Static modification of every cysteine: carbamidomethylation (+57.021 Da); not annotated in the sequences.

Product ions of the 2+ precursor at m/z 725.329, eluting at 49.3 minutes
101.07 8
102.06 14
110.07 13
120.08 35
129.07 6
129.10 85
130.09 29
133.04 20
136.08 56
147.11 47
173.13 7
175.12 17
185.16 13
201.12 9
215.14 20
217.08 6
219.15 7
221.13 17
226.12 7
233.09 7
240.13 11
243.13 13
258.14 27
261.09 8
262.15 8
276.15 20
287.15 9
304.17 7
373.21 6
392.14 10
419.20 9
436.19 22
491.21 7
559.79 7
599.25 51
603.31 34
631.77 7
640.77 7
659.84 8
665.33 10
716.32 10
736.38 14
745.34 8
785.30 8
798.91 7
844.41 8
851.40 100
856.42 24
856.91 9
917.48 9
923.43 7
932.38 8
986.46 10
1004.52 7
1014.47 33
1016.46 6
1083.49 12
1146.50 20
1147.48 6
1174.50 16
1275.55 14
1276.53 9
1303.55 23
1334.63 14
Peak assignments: y1 (147.11), y2 (276.15), y3 (436.19), y4 (599.25), y6 (785.30), y7 (932.38), b2 (304.17), b3 (419.20), b5 (665.33), b6 (736.38), b7 (851.40), b8 (1014.47), b9 (1174.50), b10 (1303.55), y1-H2O (129.10), y1-NH3 (130.09), y2-H2O (258.14), b2-NH3 (287.15), a9 (1146.50), a10 (1275.55), parent-H2O^2 (716.32), imm(E) (102.06), imm(F) (120.08), imm(C(cam)) (133.04), imm(Y) (136.08)
Leading candidate: FRDVFADYCEK
ID confidence: 99%
Modifications: only the fixed ones
Cleavages seen: 9 of 10
Protein match: Transcriptional activator protein Pur-beta (100117729, A0A7M7H5A8)
Order not shown by the fragments: F1-R2

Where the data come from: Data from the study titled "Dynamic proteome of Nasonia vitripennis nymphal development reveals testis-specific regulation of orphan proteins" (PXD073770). The sample was taken from Nasonia vitripennis. The proteins underwent trypsin digestion. MS instrument: Q Exactive HF.